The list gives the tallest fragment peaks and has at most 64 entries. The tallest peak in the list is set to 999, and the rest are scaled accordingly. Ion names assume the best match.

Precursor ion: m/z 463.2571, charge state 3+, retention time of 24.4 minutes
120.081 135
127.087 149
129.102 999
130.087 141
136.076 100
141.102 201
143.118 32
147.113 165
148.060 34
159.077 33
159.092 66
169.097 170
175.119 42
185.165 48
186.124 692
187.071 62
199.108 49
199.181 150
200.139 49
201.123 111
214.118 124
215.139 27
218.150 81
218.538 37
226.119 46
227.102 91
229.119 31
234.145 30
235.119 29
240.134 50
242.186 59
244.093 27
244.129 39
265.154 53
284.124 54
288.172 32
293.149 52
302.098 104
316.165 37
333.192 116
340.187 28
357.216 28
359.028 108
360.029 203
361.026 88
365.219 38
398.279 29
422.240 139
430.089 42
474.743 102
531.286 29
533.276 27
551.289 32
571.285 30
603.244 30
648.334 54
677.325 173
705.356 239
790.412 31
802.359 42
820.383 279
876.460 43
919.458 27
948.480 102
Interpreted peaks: 147.11 -> y1, 218.15 -> y2, 365.22 -> y3, 422.24 -> y4, 648.33 -> y6, 705.36 -> y7, 820.38 -> y8, 948.48 -> y9, 474.74 -> y9++, 531.29 -> y10++, 214.12 -> b2, 129.10 -> y1-H2O, 130.09 -> y1-NH3, 200.14 -> y2-H2O, 201.12 -> y2-NH3, 533.28 -> y5-H2O, 186.12 -> a2, 284.12 -> GPE internal, 357.22 -> LKD internal, 120.08 -> imm F
First choice: NVILKDGPEGFAK (firm, 99%)
Mods: none
Molecular formula: C63H102N16O19
Calculated monoisotopic mass: 1386.7507 Da
Error: -0.9 ppm
Precursor neutral mass: 1386.749 Da
Stretches of unproven order: N1-V2, P8-E9

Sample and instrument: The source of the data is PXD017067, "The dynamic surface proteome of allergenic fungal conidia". Sample conditions: organism: Alternaria alternata; material: resting conidia. Proteins were digested with trypsin. Spectra were acquired on Q Exactive.